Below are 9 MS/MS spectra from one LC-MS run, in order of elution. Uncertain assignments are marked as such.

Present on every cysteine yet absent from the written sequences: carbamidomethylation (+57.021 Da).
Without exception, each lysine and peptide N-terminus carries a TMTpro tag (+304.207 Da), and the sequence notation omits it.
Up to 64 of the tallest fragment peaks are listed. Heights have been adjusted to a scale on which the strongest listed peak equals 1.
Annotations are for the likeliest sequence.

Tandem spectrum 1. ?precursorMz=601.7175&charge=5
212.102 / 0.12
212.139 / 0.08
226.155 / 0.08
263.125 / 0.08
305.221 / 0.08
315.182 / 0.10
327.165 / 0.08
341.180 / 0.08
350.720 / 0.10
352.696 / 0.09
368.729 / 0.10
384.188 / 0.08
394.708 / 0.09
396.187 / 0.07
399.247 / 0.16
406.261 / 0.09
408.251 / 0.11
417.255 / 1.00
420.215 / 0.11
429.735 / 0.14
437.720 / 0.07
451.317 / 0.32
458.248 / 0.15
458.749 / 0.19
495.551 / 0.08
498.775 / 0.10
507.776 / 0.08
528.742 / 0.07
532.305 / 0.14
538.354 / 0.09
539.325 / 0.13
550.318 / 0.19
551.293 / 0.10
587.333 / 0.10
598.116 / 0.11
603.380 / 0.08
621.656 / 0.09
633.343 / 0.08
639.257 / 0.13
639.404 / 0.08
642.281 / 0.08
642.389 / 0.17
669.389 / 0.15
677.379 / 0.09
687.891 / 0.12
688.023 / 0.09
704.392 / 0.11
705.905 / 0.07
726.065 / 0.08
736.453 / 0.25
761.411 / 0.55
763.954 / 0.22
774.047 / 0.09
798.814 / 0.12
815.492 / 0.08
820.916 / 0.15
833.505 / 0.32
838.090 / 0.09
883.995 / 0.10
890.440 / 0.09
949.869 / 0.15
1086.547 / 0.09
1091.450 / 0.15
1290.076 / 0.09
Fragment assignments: 451.32: y1 +K, 639.40: y3 +ST, 736.45: y4 +P, 368.73: y4 2+, 833.51: y5 +P, 417.26: y5 2+, 406.26: b1 +T, 550.32: b3 +GS, 704.39: b5 +PG, 761.41: b6 +G, 815.49: y5-H2O, 408.25: y5-H2O 2+, 532.31: b3-H2O, 598.12: prec-NH3 5+, 212.10: internal PGG, 341.18: internal PGVS
Sequence: TGSPGGPGVSGGSPAGGAGGGSSGLPPSTK as its M+1 isotope (confidence 0.90)
Monoisotopic mass: 3002.5554 Da | Intensity explained: 42% | Cleavages seen: 8 of 29 | Protein: Cytoplasmic dynein 1 light intermediate chain 1 (DYNC1LI1, Q9Y6G9) | Order not fixed by the main ion series: G2-S3, P4-G5, P7-L25, S28-T29

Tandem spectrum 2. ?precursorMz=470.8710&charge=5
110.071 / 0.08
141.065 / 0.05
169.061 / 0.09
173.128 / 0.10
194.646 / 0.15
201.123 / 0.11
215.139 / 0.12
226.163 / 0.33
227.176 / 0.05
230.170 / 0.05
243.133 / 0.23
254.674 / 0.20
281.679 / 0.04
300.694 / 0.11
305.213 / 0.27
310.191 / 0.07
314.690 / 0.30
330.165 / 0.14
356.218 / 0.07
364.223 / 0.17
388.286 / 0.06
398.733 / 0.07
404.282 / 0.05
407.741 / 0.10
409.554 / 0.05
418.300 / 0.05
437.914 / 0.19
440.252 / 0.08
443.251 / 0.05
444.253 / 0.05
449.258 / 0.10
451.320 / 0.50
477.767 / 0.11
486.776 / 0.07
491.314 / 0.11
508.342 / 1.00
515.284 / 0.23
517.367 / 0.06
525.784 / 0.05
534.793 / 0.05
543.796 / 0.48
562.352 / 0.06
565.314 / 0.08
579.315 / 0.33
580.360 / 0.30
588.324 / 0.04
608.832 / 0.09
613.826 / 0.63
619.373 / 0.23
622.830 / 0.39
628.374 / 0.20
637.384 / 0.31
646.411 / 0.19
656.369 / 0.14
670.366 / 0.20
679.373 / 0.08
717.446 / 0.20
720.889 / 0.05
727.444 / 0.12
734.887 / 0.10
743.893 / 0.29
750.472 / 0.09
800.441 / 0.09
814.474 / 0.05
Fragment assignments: 451.32: y1 +K, 226.16: y1 2+, 508.34: y2 +G, 254.67: y2 2+, 637.38: y3 +E, 750.47: y4 +L, 404.28: b1 +V, 491.31: b2 +S, 628.37: b3 +H, 314.69: b3 2+, 727.44: b4 +V, 364.22: b4 2+, 814.47: b5 +S, 407.74: b5 2+, 486.78: b7 2+ +TG, 515.28: b8 2+ +G, 543.80: b9 2+ +G, 579.32: b10 2+ +A, 622.83: b11 2+ +S, 679.37: b12 2+ +L, 743.89: b13 2+ +E, 800.44: b14 2+ +L, 619.37: y3-H2O, 310.19: y3-H2O 2+, 398.73: b5-H2O 2+, 449.26: b6-H2O 2+, 477.77: b7-H2O 2+, 534.79: b9-H2O 2+, 613.83: b11-H2O 2+, 670.37: b12-H2O 2+, 734.89: b13-H2O 2+, 173.13: internal SL-CO, 201.12: internal SL, 215.14: internal LE-CO, 227.18: internal LL, 243.13: internal LE, 330.17: internal SLE, 356.22: internal LEL, 443.25: internal SLEL, 110.07: immonium H, 305.21: intact tag
Sequence: VSHVSTGGGASLELLEGK as its M+1 isotope (confidence 0.99)
Monoisotopic mass: 2348.3197 Da | Intensity explained: 79% | Cleavages seen: 16 of 17 | Order not fixed by the main ion series: T6-G7

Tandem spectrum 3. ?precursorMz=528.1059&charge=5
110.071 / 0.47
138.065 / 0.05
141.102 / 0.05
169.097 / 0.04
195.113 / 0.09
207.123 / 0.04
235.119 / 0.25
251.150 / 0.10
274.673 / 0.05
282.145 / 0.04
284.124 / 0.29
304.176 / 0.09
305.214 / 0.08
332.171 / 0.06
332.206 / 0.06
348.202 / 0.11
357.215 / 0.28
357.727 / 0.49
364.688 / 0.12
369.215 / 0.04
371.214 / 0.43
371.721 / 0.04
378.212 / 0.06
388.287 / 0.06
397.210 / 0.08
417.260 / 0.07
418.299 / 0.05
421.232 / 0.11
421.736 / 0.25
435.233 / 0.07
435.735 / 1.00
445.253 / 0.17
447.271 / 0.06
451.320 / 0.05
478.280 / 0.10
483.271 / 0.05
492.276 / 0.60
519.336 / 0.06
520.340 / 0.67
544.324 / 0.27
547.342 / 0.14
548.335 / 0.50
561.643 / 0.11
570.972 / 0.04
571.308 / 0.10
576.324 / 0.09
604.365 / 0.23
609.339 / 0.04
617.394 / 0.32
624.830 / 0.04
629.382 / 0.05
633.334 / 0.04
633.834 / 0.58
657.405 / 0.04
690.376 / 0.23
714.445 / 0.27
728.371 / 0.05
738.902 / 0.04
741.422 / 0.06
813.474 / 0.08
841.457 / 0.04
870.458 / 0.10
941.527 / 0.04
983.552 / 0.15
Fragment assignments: 451.32: y1 +K, 520.34: y2 +S[Dehydrated], 617.39: y3 +P, 714.45: y4 +P, 357.73: y4 2+, 629.38: y9 2+, 418.30: b1 +L, 547.34: b2 +E, 604.37: b3 +G, 741.42: b4 +H, 371.21: b4 2+, 870.46: b5 +E, 435.74: b5 2+, 983.55: b6 +L, 492.28: b6 2+, 576.32: b8 2+ +PA, 633.83: b9 2+ +D, 690.38: b10 2+ +L, 738.90: b11 2+ +P, 570.97: b13 3+ +PH, 483.27: b6-H2O 2+, 624.83: b9-H2O 2+, 141.10: internal PA-CO, 169.10: internal PA, 195.11: internal PP, 207.12: internal PH-CO, 235.12: internal PH, 251.15: internal HL, 284.12: internal PAD, 332.17: internal PPH, 348.20: internal PHL, 397.21: internal LPAD, 445.25: internal LPPH, 447.27: internal PHLV, 544.32: internal PPHLV, 110.07: immonium H, 305.21: intact tag
Sequence: LEGHELPADLPPHLVPPS[Dehydrated]K (confidence 0.90)
Monoisotopic mass: 2635.4983 Da | Intensity explained: 75% | Cleavages seen: 15 of 18 | Protein: EH domain-containing protein 1 (EHD1, Q9H4M9) | Order not fixed by the main ion series: P7-A8, P12-H13, L14-V15

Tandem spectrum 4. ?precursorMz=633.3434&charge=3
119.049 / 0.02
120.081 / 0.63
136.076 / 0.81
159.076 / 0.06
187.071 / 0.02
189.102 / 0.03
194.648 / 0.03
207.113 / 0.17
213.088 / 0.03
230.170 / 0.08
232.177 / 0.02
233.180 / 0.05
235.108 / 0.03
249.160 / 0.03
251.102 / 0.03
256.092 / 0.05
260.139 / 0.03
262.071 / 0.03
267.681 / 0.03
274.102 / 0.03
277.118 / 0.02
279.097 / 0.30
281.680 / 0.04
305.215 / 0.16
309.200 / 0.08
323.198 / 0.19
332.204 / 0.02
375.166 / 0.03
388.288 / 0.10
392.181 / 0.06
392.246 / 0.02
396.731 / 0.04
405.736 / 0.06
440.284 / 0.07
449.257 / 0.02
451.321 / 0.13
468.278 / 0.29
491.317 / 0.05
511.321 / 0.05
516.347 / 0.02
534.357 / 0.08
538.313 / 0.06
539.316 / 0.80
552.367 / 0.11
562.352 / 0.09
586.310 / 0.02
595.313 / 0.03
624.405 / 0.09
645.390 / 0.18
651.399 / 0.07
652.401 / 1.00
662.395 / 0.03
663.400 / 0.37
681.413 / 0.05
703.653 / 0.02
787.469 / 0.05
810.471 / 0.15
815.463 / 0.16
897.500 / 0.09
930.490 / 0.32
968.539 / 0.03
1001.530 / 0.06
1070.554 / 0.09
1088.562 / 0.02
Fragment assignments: 451.32: y1 +K, 534.36: y2 +T[Dehydrated], 267.68: y2 2+, 663.40: y3 +E, 332.20: y3 2+, 810.47: y4 +F, 405.74: y4 2+, 897.50: y5 +S, 449.26: y5 2+, 968.54: y6 +A, 468.28: b1 +Y, 539.32: b2 +A, 652.40: b3 +L, 815.46: b4 +Y, 930.49: b5 +D, 1001.53: b6 +A, 1088.56: b7 +S, 516.35: y2-H2O, 645.39: y3-H2O, 323.20: y3-H2O 2+, 396.73: y4-H2O 2+, 1070.55: b7-H2O, 440.28: a1, 511.32: a2, 624.41: a3, 787.47: a4, 159.08: internal AS, 187.07: internal DA, 207.11: internal SF-CO, 213.09: internal ET[Dehydrated], 235.11: internal SF, 251.10: internal YD-CO, 256.09: internal DAS-H2O, 274.10: internal DAS, 277.12: internal FE, 279.10: internal YD, 392.18: internal LYD, 120.08: immonium F, 136.08: immonium Y, 305.22: intact tag
Sequence: YALYDASFET[Dehydrated]K (confidence 0.80); alternatively YALYDASFE[Dehydrated]TK (confidence 0.10)
The peaks do not settle the modification site.
Protein: Destrin (DSTN, P60981)

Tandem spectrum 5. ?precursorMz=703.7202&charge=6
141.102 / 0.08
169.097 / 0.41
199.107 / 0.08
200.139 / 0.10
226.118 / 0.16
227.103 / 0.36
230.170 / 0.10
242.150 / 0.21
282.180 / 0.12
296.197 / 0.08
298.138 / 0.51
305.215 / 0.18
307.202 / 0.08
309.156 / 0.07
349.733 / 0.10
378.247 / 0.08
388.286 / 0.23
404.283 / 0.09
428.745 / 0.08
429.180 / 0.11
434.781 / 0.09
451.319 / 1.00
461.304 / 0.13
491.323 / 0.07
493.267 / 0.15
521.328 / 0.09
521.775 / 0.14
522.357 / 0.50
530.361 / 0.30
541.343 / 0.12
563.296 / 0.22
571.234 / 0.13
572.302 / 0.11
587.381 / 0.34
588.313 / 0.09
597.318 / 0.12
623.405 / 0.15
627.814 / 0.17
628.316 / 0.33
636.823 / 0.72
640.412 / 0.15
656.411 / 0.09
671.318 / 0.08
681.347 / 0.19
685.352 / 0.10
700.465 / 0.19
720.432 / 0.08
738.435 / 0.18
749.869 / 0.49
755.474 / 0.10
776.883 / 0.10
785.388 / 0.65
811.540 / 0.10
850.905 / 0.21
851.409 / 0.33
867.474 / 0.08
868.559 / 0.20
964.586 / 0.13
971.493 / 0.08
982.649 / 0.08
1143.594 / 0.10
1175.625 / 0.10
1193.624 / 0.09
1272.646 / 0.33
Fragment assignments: 451.32: y1 +K, 522.36: y2 +A, 623.41: y3 +T, 738.44: y4 +D, 867.47: y5 +E, 1193.62: y9, 597.32: y9 2+, 404.28: b1 +V, 541.34: b2 +H, 640.41: b3 +V, 428.75: b5 2+ +SE, 493.27: b6 2+ +E, 521.78: b7 2+ +G, 1143.59: b8 +T, 572.30: b8 2+, 1272.65: b9 +E, 636.82: b9 2+, 685.35: b10 2+ +P, 749.87: b11 2+ +E, 785.39: b12 2+ +A, 850.91: b13 2+ +M, 971.49: b15 2+ +LQ, 1175.63: y9-H2O, 588.31: y9-H2O 2+, 563.30: b8-H2O 2+, 627.81: b9-H2O 2+, 141.10: internal PA-CO, 169.10: internal PA, 199.11: internal EP-CO, 226.12: internal PAG, 227.10: internal EP, 242.15: internal LQ, 282.18: internal PAL, 298.14: internal PEA, 429.18: internal PEAM, 530.36: internal PK, 571.23: internal PAGTED, 587.38: internal GPK, 700.47: internal LGPK, 811.54: internal PKPAL, 305.22: intact tag, 628.32: b9-H2O 2+ isotope, 851.41: b13 2+ isotope
Sequence: VHVSEEGTEPEAMLQVLGPKPALPAGTEDTAK as its M+3 isotope (confidence 0.99)
Monoisotopic mass: 4213.2762 Da | Intensity explained: 82% | Cleavages seen: 19 of 31 | Protein: Gelsolin (GSN, P06396) | Order not fixed by the main ion series: S4-E5, L14-Q15, V16-L23, P24-T27

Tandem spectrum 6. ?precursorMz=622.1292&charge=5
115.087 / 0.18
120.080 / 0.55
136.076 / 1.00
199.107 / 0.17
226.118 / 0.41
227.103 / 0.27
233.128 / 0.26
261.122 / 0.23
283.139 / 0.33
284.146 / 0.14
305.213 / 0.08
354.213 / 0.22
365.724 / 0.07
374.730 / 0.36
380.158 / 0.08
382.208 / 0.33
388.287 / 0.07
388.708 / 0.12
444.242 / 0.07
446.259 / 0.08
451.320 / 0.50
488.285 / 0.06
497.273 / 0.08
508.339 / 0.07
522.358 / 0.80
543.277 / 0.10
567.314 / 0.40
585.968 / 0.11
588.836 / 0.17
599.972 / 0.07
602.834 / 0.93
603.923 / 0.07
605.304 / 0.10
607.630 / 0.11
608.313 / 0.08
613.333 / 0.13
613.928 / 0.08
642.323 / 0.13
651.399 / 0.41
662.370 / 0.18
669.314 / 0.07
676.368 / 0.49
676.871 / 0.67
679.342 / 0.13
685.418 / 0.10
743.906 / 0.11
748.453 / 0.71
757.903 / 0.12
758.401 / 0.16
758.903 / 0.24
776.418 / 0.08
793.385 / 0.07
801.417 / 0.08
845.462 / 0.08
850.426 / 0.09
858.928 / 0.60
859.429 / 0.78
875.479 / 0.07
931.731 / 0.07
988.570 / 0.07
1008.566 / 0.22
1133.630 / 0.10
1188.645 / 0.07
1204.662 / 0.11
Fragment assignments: 451.32: y1 +K, 522.36: y2 +A, 651.40: y3 +E, 748.45: y4 +P, 374.73: y4 2+, 1008.57: y6 +PY, 446.26: b5 2+, 1133.63: b7 +LE, 567.31: b7 2+, 1204.66: b8 +A, 602.83: b8 2+, 676.37: b9 2+ +F, 757.90: b10 2+ +Y, 801.42: b11 2+ +S, 858.93: b12 2+ +D, 365.72: y4-H2O 2+, 743.91: y11-H2O 2+, 850.43: b12-NH3 2+, 199.11: internal PE-CO, 226.12: internal PQ, 227.10: internal PE, 233.13: internal PY-CO, 261.12: internal PY, 283.14: internal PQG, 382.21: internal PQGV, 642.32: internal PQGVPY, 120.08: immonium F, 136.08: immonium Y, 305.21: intact tag, 676.87: b9 2+ isotope, 758.40: b10 2+ isotope, 758.90: b10 2+ 2nd isotope, 859.43: b12 2+ isotope
Sequence: RGPFELEAFYSDPQGVPYPEAK as its M+1 isotope (confidence 0.99)
Monoisotopic mass: 3104.6104 Da | Intensity explained: 79% | Cleavages seen: 12 of 21 | Protein: Heat shock protein 105 kDa (HSPH1, Q92598) | Order not fixed by the main ion series: R1-E5, L6-E7, P13-V16, P17-Y18

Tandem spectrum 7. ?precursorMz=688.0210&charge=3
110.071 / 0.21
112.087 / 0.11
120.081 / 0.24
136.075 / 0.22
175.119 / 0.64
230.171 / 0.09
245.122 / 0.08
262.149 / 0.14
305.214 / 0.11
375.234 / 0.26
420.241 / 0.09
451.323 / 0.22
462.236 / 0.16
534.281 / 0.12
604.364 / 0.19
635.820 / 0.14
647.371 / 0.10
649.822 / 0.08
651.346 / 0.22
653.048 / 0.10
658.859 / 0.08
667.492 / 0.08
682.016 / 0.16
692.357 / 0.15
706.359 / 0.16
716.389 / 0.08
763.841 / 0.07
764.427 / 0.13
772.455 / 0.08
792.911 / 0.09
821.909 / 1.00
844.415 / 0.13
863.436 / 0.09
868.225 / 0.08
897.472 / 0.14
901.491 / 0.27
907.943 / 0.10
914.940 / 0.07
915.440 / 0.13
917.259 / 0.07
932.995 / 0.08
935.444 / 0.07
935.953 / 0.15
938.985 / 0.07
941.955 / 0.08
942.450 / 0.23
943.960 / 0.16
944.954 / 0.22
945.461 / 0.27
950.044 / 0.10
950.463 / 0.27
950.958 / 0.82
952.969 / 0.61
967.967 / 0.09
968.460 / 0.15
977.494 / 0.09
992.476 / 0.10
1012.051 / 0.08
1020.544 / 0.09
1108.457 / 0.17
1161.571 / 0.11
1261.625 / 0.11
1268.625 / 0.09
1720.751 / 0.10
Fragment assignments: 175.12: y1 +R, 262.15: y2 +S, 375.23: y3 +I, 651.35: y5 +FE, 764.43: y6 +I, 901.49: y7 +H, 821.91: y13 2+, 420.24: b1 +D, 534.28: b2 +N, 647.37: b3 +L, 897.47: b5 +SY, 1161.57: b7 +IE[Cation:Na], 649.82: b8 2+ +H, 706.36: b9 2+ +I, 844.42: b11 2+ +FE, 245.12: y2-NH3, 716.39: b4-H2O, 935.95: b13-NH3 2+, 682.02: prec-H2O 3+, 110.07: immonium H, 112.09: immonium R-NH3, 120.08: immonium F, 136.08: immonium Y, 305.21: intact tag
Sequence: DNLSYIEHIFEISR, carrying a sodium ion in place of a proton (+21.982 Da) at an undetermined site (confidence 0.90)
Protein: Astrocytic phosphoprotein PEA-15 (PEA15, Q15121)

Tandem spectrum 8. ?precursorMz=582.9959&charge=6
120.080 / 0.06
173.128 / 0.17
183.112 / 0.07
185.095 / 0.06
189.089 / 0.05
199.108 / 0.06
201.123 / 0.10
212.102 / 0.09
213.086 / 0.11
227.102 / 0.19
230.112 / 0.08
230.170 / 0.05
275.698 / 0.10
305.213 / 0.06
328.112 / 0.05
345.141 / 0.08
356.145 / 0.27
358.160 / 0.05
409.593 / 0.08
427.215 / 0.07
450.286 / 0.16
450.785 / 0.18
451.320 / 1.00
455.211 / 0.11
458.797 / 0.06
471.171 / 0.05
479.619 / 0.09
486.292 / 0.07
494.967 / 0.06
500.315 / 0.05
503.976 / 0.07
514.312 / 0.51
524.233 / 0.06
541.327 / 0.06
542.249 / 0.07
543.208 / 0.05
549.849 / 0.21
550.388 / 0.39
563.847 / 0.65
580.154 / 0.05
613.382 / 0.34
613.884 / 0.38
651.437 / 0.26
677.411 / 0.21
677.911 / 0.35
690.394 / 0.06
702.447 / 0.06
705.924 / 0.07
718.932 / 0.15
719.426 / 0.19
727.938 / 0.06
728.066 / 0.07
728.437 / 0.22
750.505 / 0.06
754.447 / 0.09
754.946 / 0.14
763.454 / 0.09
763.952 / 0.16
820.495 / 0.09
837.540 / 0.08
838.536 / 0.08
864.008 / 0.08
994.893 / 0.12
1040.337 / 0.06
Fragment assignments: 451.32: y1 +K, 550.39: y2 +V, 275.70: y2 2+, 651.44: y3 +T, 750.51: y4 +V, 837.54: y5 +S, 450.29: b5 2+, 514.31: b6 2+ +Q, 563.85: b7 2+ +V, 613.38: b8 2+ +V, 677.41: b9 2+ +Q, 727.94: b10 2+ +T, 763.45: b11 2+ +A, 718.93: b10-H2O 2+, 719.43: b10-NH3 2+, 754.45: b11-H2O 2+, 754.95: b11-NH3 2+, 173.13: internal LS-CO, 183.11: internal LS-H2O, 199.11: internal PE-CO, 201.12: internal LS, 212.10: internal QT-H2O, 213.09: internal DP, 227.10: internal PE, 230.11: internal QT, 345.14: internal TQD, 356.15: internal PEE, 358.16: internal EEV, 455.21: internal PEEV, 471.17: internal DPEE, 542.25: internal PEEVS, 305.21: intact tag, 450.79: b5 2+ isotope, 613.88: b8 2+ isotope, 677.91: b9 2+ isotope, 728.44: b10 2+ isotope, 763.95: b11 2+ isotope, 838.54: y5 isotope
Sequence: RPLIDQVVQTALSETQDPEEVSVTVK as its M+3 isotope (confidence 0.90)
Monoisotopic mass: 3488.9223 Da | Intensity explained: 80% | Cleavages seen: 12 of 25 | Protein: Clathrin heavy chain 1 (CLTC, Q00610) | Order not fixed by the main ion series: R1-D5, L12-V21

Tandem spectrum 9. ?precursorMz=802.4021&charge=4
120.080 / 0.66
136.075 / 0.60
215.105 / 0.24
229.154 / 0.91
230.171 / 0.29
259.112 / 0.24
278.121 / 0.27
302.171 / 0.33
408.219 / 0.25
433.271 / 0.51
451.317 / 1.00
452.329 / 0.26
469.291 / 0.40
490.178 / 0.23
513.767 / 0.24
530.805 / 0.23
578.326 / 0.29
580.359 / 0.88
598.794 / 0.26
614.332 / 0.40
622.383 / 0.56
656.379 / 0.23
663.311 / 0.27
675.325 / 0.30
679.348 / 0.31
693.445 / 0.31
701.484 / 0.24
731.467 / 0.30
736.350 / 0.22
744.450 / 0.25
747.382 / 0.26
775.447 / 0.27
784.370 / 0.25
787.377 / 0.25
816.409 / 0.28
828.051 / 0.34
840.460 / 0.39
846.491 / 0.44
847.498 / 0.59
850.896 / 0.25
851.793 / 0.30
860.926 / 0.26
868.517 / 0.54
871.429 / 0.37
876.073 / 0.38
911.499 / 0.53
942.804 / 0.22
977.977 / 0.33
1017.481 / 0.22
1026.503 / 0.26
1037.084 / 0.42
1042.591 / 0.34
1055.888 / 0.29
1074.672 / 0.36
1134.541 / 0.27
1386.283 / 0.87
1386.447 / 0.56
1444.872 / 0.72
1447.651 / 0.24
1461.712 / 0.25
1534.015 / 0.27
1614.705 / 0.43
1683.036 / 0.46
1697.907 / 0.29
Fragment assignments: 451.32: y1 +K, 580.36: y2 +E, 693.45: y3 +L, 578.33: b2 +LC, 840.46: b4 +YV, 911.50: b5 +A, 120.08: immonium F, 136.08: immonium Y
Sequence: LCYVALDFEQEMAM[Oxidation]AASSSSLEK as its M+2 isotope (confidence 0.45); alternatively LCYVALDFEQEM[Oxidation]AMAASSSSLEK as its M+2 isotope (confidence 0.35)
The peaks do not settle the modification site.

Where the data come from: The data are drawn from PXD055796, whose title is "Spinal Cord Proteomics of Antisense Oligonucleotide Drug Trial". The specimen is from Homo sapiens. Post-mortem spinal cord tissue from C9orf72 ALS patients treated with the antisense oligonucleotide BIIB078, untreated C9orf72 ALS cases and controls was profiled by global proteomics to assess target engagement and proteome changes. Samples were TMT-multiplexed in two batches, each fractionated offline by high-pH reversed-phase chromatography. The sample: run type: fraction series; material: spinal cord tissue; extract: high-pH reversed-phase peptide fraction; fraction: 87. Protease: trypsin. Run on Orbitrap Astral, fragmented with HCD.